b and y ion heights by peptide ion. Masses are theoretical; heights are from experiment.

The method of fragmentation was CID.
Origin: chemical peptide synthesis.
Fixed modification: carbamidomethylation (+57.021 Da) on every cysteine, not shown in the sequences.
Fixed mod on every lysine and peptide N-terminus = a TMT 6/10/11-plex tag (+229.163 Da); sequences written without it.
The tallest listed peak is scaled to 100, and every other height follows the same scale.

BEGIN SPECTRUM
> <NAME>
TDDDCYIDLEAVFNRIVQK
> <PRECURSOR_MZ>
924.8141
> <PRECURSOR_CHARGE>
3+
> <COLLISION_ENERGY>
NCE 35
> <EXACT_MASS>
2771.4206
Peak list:
331.218 -> I=6 = b1,
358.747 -> I=3 = y4^2+,
376.276 -> I=43 = y1,
446.245 -> I=9 = b2,
504.334 -> I=9 = y2,
561.272 -> I=43 = b3,
603.403 -> I=23 = y3,
616.887 -> I=9 = y8^2+,
652.406 -> I=46 = y9^2+,
676.299 -> I=26 = b4,
716.487 -> I=23 = y4,
716.927 -> I=6 = y10^2+,
773.469 -> I=100 = y11^2+,
830.983 -> I=23 = y12^2+,
836.329 -> I=29 = b5,
872.588 -> I=20 = y5,
887.525 -> I=20 = y13^2+,
969.057 -> I=6 = y14^2+,
986.631 -> I=14 = y6,
999.393 -> I=29 = b6,
1028.978 -> I=23 = b15^2+,
1049.072 -> I=31 = y15^2+,
1085.520 -> I=9 = b16^2+,
1106.585 -> I=49 = y16^2+,
1112.477 -> I=17 = b7,
1133.699 -> I=6 = y7,
1135.054 -> I=14 = b17^2+,
1164.099 -> I=29 = y17^2+,
1199.083 -> I=14 = b18^2+,
1221.612 -> I=26 = y18^2+,
1227.504 -> I=49 = b8,
1232.768 -> I=3 = y8,
1303.805 -> I=6 = y9,
1432.847 -> I=6 = y10,
1469.630 -> I=6 = b10,
1545.931 -> I=3 = y11,
1639.736 -> I=6 = b12,
1660.958 -> I=3 = y12
END SPECTRUM

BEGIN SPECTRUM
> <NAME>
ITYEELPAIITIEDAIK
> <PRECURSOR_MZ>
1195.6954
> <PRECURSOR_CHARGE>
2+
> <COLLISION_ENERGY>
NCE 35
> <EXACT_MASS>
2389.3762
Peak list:
675.424 -> I=5 = y4,
804.466 -> I=10 = y5,
865.450 -> I=99 = b5,
917.551 -> I=8 = y6,
978.535 -> I=99 = b6,
1018.598 -> I=26 = y7,
1075.587 -> I=5 = b7,
1131.682 -> I=27 = y8,
1146.624 -> I=17 = b8,
1244.766 -> I=11 = y9,
1259.708 -> I=26 = b9,
1315.803 -> I=7 = y10,
1372.792 -> I=19 = b10,
1412.856 -> I=100 = y11,
1473.840 -> I=4 = b11,
1525.940 -> I=24 = y12,
1586.924 -> I=1 = b12,
1654.983 -> I=13 = y13,
1715.967 -> I=4 = b13,
1784.025 -> I=8 = y14,
1830.994 -> I=16 = b14,
1902.031 -> I=4 = b15,
1947.089 -> I=5 = y15
END SPECTRUM

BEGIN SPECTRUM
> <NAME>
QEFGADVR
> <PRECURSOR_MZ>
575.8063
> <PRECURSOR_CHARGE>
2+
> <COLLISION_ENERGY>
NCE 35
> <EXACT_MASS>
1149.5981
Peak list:
175.119 -> I=4 = y1,
274.187 -> I=74 = y2,
358.229 -> I=2 = b1,
487.271 -> I=5 = b2,
634.340 -> I=2 = b3,
664.341 -> I=3 = y6,
691.361 -> I=1 = b4,
762.398 -> I=2 = b5,
793.384 -> I=1 = y7,
877.425 -> I=100 = b6,
976.494 -> I=2 = b7
END SPECTRUM

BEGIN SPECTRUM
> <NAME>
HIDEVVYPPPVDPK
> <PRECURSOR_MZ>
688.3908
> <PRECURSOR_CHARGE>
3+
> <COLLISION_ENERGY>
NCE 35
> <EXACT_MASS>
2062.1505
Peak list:
376.276 -> I=2 = y1,
412.229 -> I=4 = b5^2+,
441.268 -> I=3 = y6^2+,
461.763 -> I=10 = b6^2+,
473.328 -> I=5 = y2,
489.795 -> I=100 = y7^2+,
543.295 -> I=18 = b7^2+,
571.326 -> I=15 = y8^2+,
588.355 -> I=2 = y3,
591.821 -> I=8 = b8^2+,
670.395 -> I=2 = y10^2+,
738.408 -> I=1 = b11^2+,
784.477 -> I=2 = y5,
795.922 -> I=3 = b12^2+,
823.451 -> I=2 = b5,
844.448 -> I=2 = b13^2+,
881.529 -> I=8 = y6,
922.520 -> I=11 = b6,
978.582 -> I=16 = y7,
1085.583 -> I=42 = b7,
1141.646 -> I=2 = y8,
1182.636 -> I=1 = b8
END SPECTRUM

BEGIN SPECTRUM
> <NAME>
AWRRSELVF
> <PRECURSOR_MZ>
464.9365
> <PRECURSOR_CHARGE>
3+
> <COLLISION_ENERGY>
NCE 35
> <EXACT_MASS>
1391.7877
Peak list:
166.086 -> I=33 = y1,
265.155 -> I=10 = y2,
322.198 -> I=8 = b3^2+,
378.239 -> I=3 = y3,
443.764 -> I=5 = b5^2+,
453.761 -> I=10 = y7^2+,
487.287 -> I=5 = b2,
507.281 -> I=5 = y4,
508.285 -> I=62 = b6^2+,
546.801 -> I=5 = y8^2+,
564.827 -> I=87 = b7^2+,
594.313 -> I=8 = y5,
614.362 -> I=100 = b8^2+
END SPECTRUM

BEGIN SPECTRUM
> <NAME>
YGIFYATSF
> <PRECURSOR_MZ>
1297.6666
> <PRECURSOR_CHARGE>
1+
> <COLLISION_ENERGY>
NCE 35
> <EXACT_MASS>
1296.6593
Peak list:
393.234 -> I=7 = b1,
450.255 -> I=23 = b2,
563.339 -> I=50 = b3,
710.407 -> I=73 = b4,
873.471 -> I=99 = b5,
944.508 -> I=100 = b6,
1045.556 -> I=72 = b7,
1132.588 -> I=30 = b8
END SPECTRUM

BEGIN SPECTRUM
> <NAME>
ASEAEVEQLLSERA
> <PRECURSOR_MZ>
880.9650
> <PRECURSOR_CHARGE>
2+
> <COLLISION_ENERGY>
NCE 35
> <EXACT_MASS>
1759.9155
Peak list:
301.207 -> I=23 = b1,
375.199 -> I=3 = y3,
388.239 -> I=13 = b2,
408.732 -> I=11 = y7^2+,
462.231 -> I=19 = y4,
517.282 -> I=54 = b3,
575.315 -> I=10 = y5,
587.309 -> I=2 = y10^2+,
588.319 -> I=33 = b4,
622.828 -> I=1 = y11^2+,
688.399 -> I=11 = y6,
717.362 -> I=100 = b5,
730.865 -> I=2 = y13^2+,
816.430 -> I=100 = b6,
945.473 -> I=63 = b7,
1044.568 -> I=34 = y9,
1073.531 -> I=27 = b8,
1173.611 -> I=13 = y10,
1186.615 -> I=21 = b9,
1244.648 -> I=25 = y11,
1299.699 -> I=11 = b10,
1373.691 -> I=4 = y12,
1386.731 -> I=2 = b11,
1460.723 -> I=14 = y13,
1515.774 -> I=5 = b12
END SPECTRUM

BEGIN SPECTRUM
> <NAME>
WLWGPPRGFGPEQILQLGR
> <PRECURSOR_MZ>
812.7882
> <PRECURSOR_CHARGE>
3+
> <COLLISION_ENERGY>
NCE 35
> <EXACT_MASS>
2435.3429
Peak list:
345.224 -> I=4 = y3,
414.259 -> I=3 = y7^2+,
416.250 -> I=34 = b1,
473.283 -> I=11 = y4,
527.306 -> I=4 = y9^2+,
529.334 -> I=40 = b2,
555.817 -> I=2 = y10^2+,
561.824 -> I=12 = b7^2+,
586.367 -> I=14 = y5,
590.335 -> I=4 = b8^2+,
629.351 -> I=2 = y11^2+,
657.862 -> I=1 = y12^2+,
663.869 -> I=7 = b9^2+,
692.380 -> I=11 = b10^2+,
699.451 -> I=11 = y6,
715.413 -> I=26 = b3,
735.912 -> I=6 = y13^2+,
740.906 -> I=4 = b11^2+,
772.434 -> I=41 = b4,
784.439 -> I=8 = y14^2+,
805.427 -> I=10 = b12^2+,
827.510 -> I=21 = y7,
832.965 -> I=8 = y15^2+,
861.476 -> I=37 = y16^2+,
869.487 -> I=58 = b5,
925.999 -> I=41 = b14^2+,
954.516 -> I=100 = y17^2+,
956.552 -> I=5 = y8,
966.540 -> I=4 = b6,
982.541 -> I=27 = b15^2+,
1011.058 -> I=98 = y18^2+,
1046.570 -> I=32 = b16^2+,
1053.605 -> I=15 = y9,
1103.112 -> I=7 = b17^2+,
1110.627 -> I=16 = y10,
1122.641 -> I=3 = b7,
1131.623 -> I=19 = b18^2+,
1257.695 -> I=5 = y11,
1314.716 -> I=20 = y12,
1383.752 -> I=1 = b10,
1470.818 -> I=1 = y13
END SPECTRUM

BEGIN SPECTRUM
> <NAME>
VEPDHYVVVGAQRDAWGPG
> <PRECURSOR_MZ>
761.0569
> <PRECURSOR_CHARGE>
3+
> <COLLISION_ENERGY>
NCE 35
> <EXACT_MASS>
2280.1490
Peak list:
230.114 -> I=5 = y3,
404.214 -> I=6 = b5^2+,
416.193 -> I=7 = y4,
458.281 -> I=2 = b2,
485.745 -> I=11 = b6^2+,
487.230 -> I=2 = y5,
535.279 -> I=22 = b7^2+,
584.814 -> I=33 = b8^2+,
602.257 -> I=1 = y6,
606.810 -> I=1 = y12^2+,
634.348 -> I=13 = b9^2+,
662.859 -> I=13 = b10^2+,
670.361 -> I=6 = b4,
698.377 -> I=9 = b11^2+,
807.420 -> I=3 = b5,
840.457 -> I=9 = b13^2+,
886.417 -> I=5 = y8,
897.970 -> I=6 = b14^2+,
912.445 -> I=1 = y17^2+,
933.489 -> I=50 = b15^2+,
957.454 -> I=4 = y9,
976.966 -> I=1 = y18^2+,
1014.475 -> I=15 = y10,
1026.529 -> I=100 = b16^2+,
1055.039 -> I=53 = b17^2+,
1113.544 -> I=6 = y11,
1212.612 -> I=3 = y12,
1311.680 -> I=1 = y13
END SPECTRUM